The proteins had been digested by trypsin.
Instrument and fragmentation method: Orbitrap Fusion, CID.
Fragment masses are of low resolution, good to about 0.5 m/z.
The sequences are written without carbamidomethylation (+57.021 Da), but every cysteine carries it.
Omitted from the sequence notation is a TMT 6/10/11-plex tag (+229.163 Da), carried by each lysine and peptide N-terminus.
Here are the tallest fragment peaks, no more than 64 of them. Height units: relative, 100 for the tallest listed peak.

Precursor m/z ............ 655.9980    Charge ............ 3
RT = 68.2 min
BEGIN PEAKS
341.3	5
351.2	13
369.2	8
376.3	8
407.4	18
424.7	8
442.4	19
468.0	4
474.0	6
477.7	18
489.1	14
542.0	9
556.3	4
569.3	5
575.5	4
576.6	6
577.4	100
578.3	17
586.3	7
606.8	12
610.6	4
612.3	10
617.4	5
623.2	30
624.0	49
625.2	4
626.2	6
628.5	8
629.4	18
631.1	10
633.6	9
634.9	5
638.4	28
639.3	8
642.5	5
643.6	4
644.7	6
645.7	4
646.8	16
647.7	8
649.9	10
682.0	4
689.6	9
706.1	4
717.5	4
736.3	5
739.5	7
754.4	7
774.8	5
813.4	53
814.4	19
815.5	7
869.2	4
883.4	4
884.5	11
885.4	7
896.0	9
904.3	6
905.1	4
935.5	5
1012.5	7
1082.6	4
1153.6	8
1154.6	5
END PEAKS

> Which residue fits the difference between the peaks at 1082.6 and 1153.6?
gap=71.0; residue=alanine (A); residue mass=71.0

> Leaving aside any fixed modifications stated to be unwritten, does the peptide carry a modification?
No, none.

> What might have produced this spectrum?
1. DSPGPAEAQAPAGVEAGGR (99%)

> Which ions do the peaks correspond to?
489.1 -> y5, 813.4 -> y9, 407.4 -> y9^2+, 884.5 -> y10, 1012.5 -> y11, 606.8 -> y13^2+, 642.5 -> y14^2+, 586.3 -> b4, 754.4 -> b6, 883.4 -> b7, 477.7 -> b8^2+, 1082.6 -> b9, 542.0 -> b9^2+, 1153.6 -> b10, 577.4 -> b10^2+, 739.5 -> b14^2+, 649.9 -> prec-18^3+, 814.4 -> y9 isotope, 885.4 -> y10 isotope, 1154.6 -> b10 isotope

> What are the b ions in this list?
b4, b6, b7, b8, b9, b10 and b14.

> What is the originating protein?
Solute carrier family 35 member F3 (SLC35F3, Q8IY50), residues 32 to 50.

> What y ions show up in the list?
y5, y9, y10, y11, y13 and y14.

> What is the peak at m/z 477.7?
m/z 477.7 is assigned as b8^2+, that is, the first 8 residues (DSPGPAEA), charge 2+.